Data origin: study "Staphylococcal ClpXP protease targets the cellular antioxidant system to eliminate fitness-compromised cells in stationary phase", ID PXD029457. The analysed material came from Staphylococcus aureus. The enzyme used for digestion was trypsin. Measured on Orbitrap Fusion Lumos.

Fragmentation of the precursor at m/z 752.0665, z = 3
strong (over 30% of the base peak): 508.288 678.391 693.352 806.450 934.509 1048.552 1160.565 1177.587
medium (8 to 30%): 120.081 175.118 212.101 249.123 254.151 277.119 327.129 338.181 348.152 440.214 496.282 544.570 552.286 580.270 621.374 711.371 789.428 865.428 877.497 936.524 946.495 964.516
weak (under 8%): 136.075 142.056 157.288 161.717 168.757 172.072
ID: IGTPNDLPGVIENGAQGIGLYR (prob. 99%)
PTMs: none
Formula: C99H160N28O32
Error: +1.0 ppm
Share of listed intensity explained: 87%
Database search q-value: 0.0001
Precursor neutral mass: 2253.178 Da
Specificity: one end was not made by the enzyme
Identified fragments: y7 (806.450); y6 (678.391); y10 (1048.552); y9 (934.509); y4 (508.288); y11 (1177.587); b7-H2O (693.352); y11-NH3 (1160.565); b10 (964.516); int(PND) (327.129); b10-H2O (946.495); y8 (877.497); b9 (865.428); y7-NH3 (789.428); int(PNDL) (440.214); b6-H2O (580.270); y2 (338.181); b7 (711.371); b3-H2O (254.151); int(PN) (212.101); y5 (621.374); y1 (175.118); imm(Y) (136.075); int(NG) (172.072)